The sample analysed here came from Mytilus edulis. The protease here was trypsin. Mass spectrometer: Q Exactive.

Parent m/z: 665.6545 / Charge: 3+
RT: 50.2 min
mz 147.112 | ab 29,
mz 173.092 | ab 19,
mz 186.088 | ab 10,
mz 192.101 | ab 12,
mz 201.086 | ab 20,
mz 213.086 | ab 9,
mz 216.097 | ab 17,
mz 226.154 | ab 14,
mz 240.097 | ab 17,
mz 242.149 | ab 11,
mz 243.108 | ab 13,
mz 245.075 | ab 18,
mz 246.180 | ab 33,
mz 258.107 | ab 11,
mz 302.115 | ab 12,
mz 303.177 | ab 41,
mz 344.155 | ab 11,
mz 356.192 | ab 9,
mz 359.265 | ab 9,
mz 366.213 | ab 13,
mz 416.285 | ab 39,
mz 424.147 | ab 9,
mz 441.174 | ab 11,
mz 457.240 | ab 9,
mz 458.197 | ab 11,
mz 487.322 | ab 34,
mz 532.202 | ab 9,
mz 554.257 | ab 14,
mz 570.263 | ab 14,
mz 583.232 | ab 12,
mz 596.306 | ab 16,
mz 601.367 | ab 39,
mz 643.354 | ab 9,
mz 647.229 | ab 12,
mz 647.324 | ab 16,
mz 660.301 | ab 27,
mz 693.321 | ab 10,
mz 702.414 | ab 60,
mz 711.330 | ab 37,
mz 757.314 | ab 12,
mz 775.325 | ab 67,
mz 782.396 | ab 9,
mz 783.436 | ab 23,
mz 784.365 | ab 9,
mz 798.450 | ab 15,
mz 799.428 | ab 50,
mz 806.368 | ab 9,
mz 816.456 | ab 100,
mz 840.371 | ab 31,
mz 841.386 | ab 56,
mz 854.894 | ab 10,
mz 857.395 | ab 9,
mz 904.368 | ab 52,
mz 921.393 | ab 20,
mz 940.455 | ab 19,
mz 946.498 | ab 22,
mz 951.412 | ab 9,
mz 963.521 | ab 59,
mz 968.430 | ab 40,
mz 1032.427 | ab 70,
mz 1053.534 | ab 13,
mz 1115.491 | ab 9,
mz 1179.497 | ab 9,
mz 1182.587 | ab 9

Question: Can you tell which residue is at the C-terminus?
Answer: It is lysine (K).

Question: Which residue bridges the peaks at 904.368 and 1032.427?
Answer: The gap is 128.059, which matches glutamine (Q), residue mass 128.059.

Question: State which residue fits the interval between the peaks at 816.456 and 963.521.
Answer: The match is phenylalanine (F): gap 147.065, residue mass 147.068.

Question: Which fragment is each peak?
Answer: 147.112 [y1+ +K]; 246.180 [y2+ +V]; 359.265 [y3+ +I]; 416.285 [y4+ +G]; 487.322 [y5+ +A]; 601.367 [y6+ +N]; 702.414 [y7+ +T]; 816.456 [y8+ +N]; 963.521 [y9+ +F]; 226.154 [b2+ +KP]; 660.301 [b6+]; 775.325 [b7+ +D]; 904.368 [b8+ +E]; 1032.427 [b9+ +Q]; 1179.497 [b10+ +F]; 798.450 [y8-H2O+]; 799.428 [y8-NH3+]; 946.498 [y9-NH3+]; 366.213 [b4-CH4SO+]; 596.306 [b6-CH4SO+]; 711.330 [b7-CH4SO+]; 757.314 [b7-H2O+]; 840.371 [b8-CH4SO+]; 968.430 [b9-CH4SO+]; 1115.491 [b10-CH4SO+]; 186.088 [NA internal]; 216.097 [NT internal]; 240.097 [EQ-H2O internal]; 242.149 [AGI internal]; 243.108 [NAG internal]; 245.075 [ED internal]; 258.107 [EQ internal]; 302.115 [PGM(ox) internal]; 344.155 [TNAG internal]; 356.192 [NAGI internal]; 532.202 [PGM(ox)TE internal]; 647.229 [PGM(ox)TED internal]

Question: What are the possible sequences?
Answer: KPGM(ox)TEDEQFNTNAGIVK (almost certain)